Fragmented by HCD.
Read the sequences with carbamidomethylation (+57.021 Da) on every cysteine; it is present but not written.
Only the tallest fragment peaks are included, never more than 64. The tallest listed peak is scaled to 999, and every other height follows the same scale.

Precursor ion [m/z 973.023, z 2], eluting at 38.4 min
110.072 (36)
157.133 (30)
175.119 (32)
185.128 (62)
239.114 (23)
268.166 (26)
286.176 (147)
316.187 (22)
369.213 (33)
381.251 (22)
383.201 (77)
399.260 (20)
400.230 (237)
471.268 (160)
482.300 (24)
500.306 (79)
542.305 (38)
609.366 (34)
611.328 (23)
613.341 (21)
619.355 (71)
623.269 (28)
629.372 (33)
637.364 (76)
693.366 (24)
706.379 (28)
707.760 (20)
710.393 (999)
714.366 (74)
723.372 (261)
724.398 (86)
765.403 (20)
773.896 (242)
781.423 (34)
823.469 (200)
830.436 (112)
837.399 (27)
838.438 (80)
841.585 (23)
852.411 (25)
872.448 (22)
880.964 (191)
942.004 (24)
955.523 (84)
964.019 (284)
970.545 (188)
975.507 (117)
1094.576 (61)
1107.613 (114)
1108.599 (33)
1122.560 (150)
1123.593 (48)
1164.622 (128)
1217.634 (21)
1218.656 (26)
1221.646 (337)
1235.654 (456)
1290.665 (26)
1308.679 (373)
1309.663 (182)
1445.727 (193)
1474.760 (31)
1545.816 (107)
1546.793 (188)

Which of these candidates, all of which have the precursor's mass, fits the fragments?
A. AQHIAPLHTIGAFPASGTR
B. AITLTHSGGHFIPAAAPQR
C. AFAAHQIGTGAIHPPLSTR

Best fit: B
b and y ions matched in the spectrum: 1 for A, 31 for B and 2 for C.

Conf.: 99%
What each peak is: 175.119 (y1), 400.230 (y3), 471.268 (y4), 542.305 (y5), 613.341 (y6), 710.393 (y7), 823.469 (y8), 970.545 (y9), 1107.613 (y10), 1164.622 (y11), 1221.646 (y12), 611.328 (y12^2+), 1308.679 (y13), 1445.727 (y14), 723.372 (y14^2+), 1546.793 (y15), 773.896 (y15^2+), 830.436 (y16^2+), 880.964 (y17^2+), 185.128 (b2), 286.176 (b3), 399.260 (b4), 500.306 (b5), 637.364 (b6), 724.398 (b7), 781.423 (b8), 838.438 (b9), 975.507 (b10), 1122.560 (b11), 1235.654 (b12), 1545.816 (b16), 383.201 (y3-NH3), 693.366 (y7-NH3), 1290.665 (y13-H2O), 714.366 (y14-H2O^2+), 872.448 (y17-NH3^2+), 268.166 (b3-H2O), 381.251 (b4-H2O), 482.300 (b5-H2O), 619.355 (b6-H2O), 706.379 (b7-H2O), 1217.634 (b12-H2O), 157.133 (a2), 1094.576 (a11), 964.019 (precursor-H2O^2+), 239.114 (internal-TH), 316.187 (internal-TLT), 110.072 (imm H)